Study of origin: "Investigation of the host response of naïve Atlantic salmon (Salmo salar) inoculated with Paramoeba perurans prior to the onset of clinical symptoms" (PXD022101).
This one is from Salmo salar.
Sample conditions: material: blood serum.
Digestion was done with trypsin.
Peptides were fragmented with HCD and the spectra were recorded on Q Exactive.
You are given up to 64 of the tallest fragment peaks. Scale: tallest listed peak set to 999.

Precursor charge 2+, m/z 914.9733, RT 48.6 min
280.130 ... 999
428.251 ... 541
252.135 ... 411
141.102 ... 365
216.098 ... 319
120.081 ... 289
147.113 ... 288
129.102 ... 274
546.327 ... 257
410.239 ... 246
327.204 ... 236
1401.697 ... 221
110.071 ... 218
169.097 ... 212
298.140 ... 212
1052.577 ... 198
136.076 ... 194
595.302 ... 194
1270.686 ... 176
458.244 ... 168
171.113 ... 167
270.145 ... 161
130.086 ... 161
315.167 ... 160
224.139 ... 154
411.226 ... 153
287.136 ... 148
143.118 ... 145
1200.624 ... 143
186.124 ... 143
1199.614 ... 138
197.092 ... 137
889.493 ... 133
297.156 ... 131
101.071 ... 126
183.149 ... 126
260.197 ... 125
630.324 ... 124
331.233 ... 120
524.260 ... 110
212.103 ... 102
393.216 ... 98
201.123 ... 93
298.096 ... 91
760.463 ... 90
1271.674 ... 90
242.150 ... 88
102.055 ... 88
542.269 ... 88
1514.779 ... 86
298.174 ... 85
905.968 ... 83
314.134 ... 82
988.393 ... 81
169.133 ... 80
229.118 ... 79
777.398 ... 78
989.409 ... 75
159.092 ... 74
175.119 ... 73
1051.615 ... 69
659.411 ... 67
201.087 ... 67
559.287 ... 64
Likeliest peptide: [+57.0215]-EKLMAFYETISQAIK
P(correct): 0.20
Next best: EK[+57.0215]LMAFYETISQAIK (confidence 0.15)
The site of the modification is ambiguous.
Ions assigned for the leading candidate:
280.130 ... 999 = unassigned
428.251 ... 541 = b3
252.135 ... 411 = unassigned
141.102 ... 365 = unassigned
216.098 ... 319 = int. SQ
120.081 ... 289 = imm. F
147.113 ... 288 = y1
129.102 ... 274 = y1-H2O
546.327 ... 257 = y5
410.239 ... 246 = b3-H2O
327.204 ... 236 = unassigned
1401.697 ... 221 = y12
110.071 ... 218 = unassigned
169.097 ... 212 = unassigned
298.140 ... 212 = b2-NH3
1052.577 ... 198 = y9
136.076 ... 194 = imm. Y
595.302 ... 194 = unassigned
1270.686 ... 176 = y11
458.244 ... 168 = unassigned
171.113 ... 167 = unassigned
270.145 ... 161 = unassigned
130.086 ... 161 = y1-NH3
315.167 ... 160 = b2
224.139 ... 154 = unassigned
411.226 ... 153 = b3-NH3
287.136 ... 148 = int. SQA
143.118 ... 145 = unassigned
1200.624 ... 143 = y10 isotope
186.124 ... 143 = unassigned
1199.614 ... 138 = y10
197.092 ... 137 = unassigned
889.493 ... 133 = y8
297.156 ... 131 = b2-H2O
101.071 ... 126 = imm. Q
183.149 ... 126 = unassigned
260.197 ... 125 = y2
630.324 ... 124 = b5
331.233 ... 120 = y3
524.260 ... 110 = unassigned
212.103 ... 102 = unassigned
393.216 ... 98 = unassigned
201.123 ... 93 = int. IS
298.096 ... 91 = unassigned
760.463 ... 90 = y7
1271.674 ... 90 = unassigned
242.150 ... 88 = unassigned
102.055 ... 88 = imm. E
542.269 ... 88 = b4-NH3
1514.779 ... 86 = y13
298.174 ... 85 = unassigned
905.968 ... 83 = p-H2O 2+
314.134 ... 82 = unassigned
988.393 ... 81 = unassigned
169.133 ... 80 = unassigned
229.118 ... 79 = unassigned
777.398 ... 78 = b6
989.409 ... 75 = unassigned
159.092 ... 74 = unassigned
175.119 ... 73 = unassigned
1051.615 ... 69 = unassigned
659.411 ... 67 = y6
201.087 ... 67 = unassigned
559.287 ... 64 = b4